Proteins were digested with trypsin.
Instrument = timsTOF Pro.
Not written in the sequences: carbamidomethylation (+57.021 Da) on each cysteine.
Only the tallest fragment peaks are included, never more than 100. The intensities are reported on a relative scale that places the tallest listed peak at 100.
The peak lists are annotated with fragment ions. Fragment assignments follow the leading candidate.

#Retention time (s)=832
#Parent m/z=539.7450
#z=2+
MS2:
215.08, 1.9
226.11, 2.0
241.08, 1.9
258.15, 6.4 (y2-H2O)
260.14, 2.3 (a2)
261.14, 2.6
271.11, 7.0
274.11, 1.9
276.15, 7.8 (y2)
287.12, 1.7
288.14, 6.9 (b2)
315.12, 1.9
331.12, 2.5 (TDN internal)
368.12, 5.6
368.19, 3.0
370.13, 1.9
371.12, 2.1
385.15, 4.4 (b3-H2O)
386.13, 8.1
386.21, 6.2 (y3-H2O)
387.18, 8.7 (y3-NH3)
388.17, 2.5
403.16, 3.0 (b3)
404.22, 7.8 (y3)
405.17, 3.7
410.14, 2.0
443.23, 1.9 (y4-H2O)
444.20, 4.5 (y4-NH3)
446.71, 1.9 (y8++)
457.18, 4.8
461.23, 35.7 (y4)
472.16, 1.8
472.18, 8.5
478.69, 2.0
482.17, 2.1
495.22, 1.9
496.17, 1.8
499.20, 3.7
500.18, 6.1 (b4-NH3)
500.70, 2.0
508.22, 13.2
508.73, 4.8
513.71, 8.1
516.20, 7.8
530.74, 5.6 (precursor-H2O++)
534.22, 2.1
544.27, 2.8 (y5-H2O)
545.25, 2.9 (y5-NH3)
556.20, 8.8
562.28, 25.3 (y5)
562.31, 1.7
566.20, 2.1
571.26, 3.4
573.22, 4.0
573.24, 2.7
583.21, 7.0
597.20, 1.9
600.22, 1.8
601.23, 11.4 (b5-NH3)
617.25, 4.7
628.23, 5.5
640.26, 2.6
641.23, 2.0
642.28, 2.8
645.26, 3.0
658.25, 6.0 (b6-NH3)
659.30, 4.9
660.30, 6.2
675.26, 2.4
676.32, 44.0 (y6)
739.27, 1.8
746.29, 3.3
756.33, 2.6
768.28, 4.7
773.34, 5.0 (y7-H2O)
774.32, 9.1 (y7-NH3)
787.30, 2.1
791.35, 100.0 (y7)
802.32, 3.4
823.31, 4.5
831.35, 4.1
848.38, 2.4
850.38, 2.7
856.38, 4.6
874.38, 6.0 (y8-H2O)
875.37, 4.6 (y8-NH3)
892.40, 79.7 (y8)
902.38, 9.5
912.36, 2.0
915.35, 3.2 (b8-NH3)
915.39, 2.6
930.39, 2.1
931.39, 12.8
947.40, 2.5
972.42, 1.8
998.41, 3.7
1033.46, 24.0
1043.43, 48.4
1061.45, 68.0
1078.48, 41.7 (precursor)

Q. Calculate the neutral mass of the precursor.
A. 1077.475 Da = 2 × (m/z − 1.00728).

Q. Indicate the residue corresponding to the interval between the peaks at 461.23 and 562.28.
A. The residue matching the gap of 101.05 is threonine (T), residue mass 101.05.

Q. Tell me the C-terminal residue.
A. Lysine [K].

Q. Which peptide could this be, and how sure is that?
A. WTDNTGQEK
Probability correct: 0.99

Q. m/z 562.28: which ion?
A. The ion y5 accounts for m/z 562.28: the last 5 residues (TGQEK), charge 1+.

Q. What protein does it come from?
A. Single-stranded DNA-binding protein (ssb, Q9A894), residues 89 to 97.